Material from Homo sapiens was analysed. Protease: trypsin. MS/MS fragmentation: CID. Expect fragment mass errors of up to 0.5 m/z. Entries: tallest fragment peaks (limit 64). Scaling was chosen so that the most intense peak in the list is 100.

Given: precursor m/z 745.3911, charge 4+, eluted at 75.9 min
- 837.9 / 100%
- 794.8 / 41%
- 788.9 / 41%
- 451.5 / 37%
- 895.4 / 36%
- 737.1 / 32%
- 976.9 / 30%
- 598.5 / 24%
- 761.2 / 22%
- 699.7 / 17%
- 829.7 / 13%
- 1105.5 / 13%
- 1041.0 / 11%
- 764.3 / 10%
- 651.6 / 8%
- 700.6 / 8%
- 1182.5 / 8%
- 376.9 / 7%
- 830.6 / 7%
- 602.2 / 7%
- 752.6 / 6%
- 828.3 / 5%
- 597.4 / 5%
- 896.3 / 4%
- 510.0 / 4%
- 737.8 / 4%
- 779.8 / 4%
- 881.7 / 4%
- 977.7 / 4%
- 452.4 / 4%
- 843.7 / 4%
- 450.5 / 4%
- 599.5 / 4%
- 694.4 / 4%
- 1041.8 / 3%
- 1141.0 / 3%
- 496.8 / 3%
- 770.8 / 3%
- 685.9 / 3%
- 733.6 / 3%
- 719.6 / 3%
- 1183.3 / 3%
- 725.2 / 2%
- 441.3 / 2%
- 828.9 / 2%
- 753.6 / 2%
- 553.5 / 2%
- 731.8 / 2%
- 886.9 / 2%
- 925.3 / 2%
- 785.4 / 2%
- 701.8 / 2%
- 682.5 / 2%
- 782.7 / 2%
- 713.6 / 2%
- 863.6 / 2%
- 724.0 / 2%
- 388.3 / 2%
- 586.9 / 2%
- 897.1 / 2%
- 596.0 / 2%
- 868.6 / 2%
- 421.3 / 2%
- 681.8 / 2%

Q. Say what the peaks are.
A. 451.5 [y1], 895.4 [b12^2], 976.9 [b13^2], 598.5 [y2], 699.7 [y3], 829.7 [b11^2], 1105.5 [b15^2], 1041.0 [b14^2], 764.3 [b10^2], 700.6 [y3 isotope], 752.6 [y4-H2O], 881.7 [y5-H2O], 452.4 [y1 isotope], 599.5 [y2 isotope], 1141.0 [b16^2], 770.8 [y4]

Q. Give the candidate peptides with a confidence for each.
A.
1) [TMTpro]-INQEEQRPVQMMYQEATFK[TMTpro] (prob. 0.99)

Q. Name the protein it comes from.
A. Serpin B9 (SERPINB9, P50453), residues 187 to 205.

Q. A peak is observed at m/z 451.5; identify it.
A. m/z 451.5 is due to y1, that is, the last residue (K), charge 1+.

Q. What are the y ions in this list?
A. y1, y2, y3 and y4.